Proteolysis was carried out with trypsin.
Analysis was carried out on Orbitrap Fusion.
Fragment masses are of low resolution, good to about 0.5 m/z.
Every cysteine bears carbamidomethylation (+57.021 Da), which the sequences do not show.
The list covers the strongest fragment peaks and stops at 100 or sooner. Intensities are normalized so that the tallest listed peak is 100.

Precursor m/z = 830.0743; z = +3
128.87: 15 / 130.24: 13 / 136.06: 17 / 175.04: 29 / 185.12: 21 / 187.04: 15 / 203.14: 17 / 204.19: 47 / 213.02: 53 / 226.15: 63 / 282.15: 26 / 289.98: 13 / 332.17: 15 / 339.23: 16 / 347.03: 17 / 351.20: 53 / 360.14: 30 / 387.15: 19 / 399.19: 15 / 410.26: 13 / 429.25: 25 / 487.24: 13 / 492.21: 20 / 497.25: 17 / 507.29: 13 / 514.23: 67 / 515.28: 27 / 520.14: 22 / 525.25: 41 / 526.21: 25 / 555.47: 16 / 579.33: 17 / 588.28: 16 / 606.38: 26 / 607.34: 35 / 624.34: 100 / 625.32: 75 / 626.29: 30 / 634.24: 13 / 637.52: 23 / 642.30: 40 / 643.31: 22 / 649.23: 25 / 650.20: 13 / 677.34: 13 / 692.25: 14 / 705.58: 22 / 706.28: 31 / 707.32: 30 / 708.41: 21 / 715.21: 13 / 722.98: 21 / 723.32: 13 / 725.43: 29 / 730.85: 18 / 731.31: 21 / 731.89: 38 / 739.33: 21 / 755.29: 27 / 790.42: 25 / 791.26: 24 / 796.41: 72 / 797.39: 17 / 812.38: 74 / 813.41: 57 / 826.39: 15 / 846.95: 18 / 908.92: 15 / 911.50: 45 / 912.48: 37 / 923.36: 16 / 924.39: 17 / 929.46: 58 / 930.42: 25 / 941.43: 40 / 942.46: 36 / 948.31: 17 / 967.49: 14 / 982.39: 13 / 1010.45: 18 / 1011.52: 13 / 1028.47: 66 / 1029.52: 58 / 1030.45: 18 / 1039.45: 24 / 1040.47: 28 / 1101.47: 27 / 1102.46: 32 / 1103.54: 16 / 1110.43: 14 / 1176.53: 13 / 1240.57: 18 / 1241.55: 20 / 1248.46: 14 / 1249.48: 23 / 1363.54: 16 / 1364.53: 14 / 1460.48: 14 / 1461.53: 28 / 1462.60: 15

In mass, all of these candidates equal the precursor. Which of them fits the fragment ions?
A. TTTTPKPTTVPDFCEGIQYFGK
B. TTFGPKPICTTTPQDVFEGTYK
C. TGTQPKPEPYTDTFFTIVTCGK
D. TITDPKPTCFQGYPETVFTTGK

The answer is A. Ion types: b and y; matched: 18 for A, 3 for B, 5 for C and 5 for D.

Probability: 0.99
Peak assignments:
136.06	Imm-Y
175.04	a2
187.04	y2-NH3
203.14	b2
204.19	y2
351.20	y3
387.15	b4-H2O
497.25	y4-NH3
514.23	y4
515.28	y4 iso1
624.34	y5-H2O
642.30	y5
731.31	y12++
755.29	y6
796.41	y21+++
812.38	y7
911.50	b9-H2O
924.39	y8-NH3 or b17++
929.46	b9
930.42	b9 iso1
941.43	y8
1028.47	b10
1101.47	y9
1240.57	b12
1248.46	y10
1363.54	y11
1364.53	y11 iso1